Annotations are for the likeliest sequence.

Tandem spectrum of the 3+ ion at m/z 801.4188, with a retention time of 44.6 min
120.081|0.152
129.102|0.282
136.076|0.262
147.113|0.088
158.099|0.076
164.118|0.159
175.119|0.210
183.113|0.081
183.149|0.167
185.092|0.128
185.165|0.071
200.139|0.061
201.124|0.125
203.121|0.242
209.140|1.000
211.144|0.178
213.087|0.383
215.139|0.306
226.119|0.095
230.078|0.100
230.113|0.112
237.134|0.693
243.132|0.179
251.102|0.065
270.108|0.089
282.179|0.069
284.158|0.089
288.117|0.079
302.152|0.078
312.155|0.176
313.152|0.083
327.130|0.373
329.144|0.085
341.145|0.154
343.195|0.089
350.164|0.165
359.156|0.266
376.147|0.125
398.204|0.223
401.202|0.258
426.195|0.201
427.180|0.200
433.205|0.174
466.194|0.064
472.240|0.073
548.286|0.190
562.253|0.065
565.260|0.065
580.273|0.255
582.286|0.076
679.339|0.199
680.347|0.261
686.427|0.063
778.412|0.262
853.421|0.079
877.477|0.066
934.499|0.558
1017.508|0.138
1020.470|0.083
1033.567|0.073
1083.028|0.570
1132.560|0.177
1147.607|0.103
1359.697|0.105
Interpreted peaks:
ion	m/z
y1	147.113
y4	433.205
y5	580.273
y6	679.339
y7	778.412
y8	877.477
y9	934.499
y10	1033.567
y11	1147.607
y13	1359.697
y13++	680.347
y1-H2O	129.102
y3-NH3	359.156
b3-NH3	282.179
internal-PDN	327.130
internal-DNV	329.144
internal-PDNV	426.195
internal-PDNVGV	582.286
immonium F	120.081
Proposed sequence: GLKGMSLNLEPDNVGVVVFGNDK [good, 90%]
Precursor error: +1.4 ppm | Bonds covered: 10 of 22 | Protein match: ATP synthase F(1) complex subunit alpha, mitochondrial (Atp5f1a, Q03265) | Protein positions: 101-123 | Measured neutral mass: 2401.235 Da | Specificity: one end was not made by the enzyme

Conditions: The sample was taken from Mus musculus. Recorded for this sample: material: kidney mitochondrial membranes; genotype: Ndufs4 knockout (-/-); health: Leigh syndrome model; time: age 4-5 weeks. Digest: trypsin. Instrument = Q Exactive HF; fragmentation = HCD.